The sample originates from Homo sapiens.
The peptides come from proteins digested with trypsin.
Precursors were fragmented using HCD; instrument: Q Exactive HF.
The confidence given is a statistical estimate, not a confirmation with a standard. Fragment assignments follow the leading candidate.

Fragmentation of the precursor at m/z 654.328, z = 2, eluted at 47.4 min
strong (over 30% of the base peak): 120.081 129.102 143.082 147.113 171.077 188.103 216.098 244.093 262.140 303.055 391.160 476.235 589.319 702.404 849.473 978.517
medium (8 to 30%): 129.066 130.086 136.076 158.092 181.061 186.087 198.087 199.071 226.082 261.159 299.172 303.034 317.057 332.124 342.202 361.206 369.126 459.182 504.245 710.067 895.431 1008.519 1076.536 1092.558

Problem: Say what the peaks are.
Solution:
147.113 y1 +K
262.140 y2 +D
361.206 y3 +V
476.235 y4 +D
589.319 y5 +I
702.404 y6 +L
849.473 y7 +F
978.517 y8 +E
1092.558 y9 +N
216.098 b2 +NT
459.182 b4 +NE
129.102 y1-H2O
130.086 y1-NH3
198.087 b2-H2O
199.071 b2-NH3
188.103 a2
226.082 internal NE-H2O
244.093 internal NE
261.159 internal FL
342.202 internal LID
391.160 internal NEF
504.245 internal NEFL
120.081 F immonium

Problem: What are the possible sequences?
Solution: NTNEFLIDVDK (confidence 99%)

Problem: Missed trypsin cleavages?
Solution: Zero.

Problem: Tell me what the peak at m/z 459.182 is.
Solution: That's b4 at m/z 459.182, in other words the first 4 residues (NTNE), charge 1+.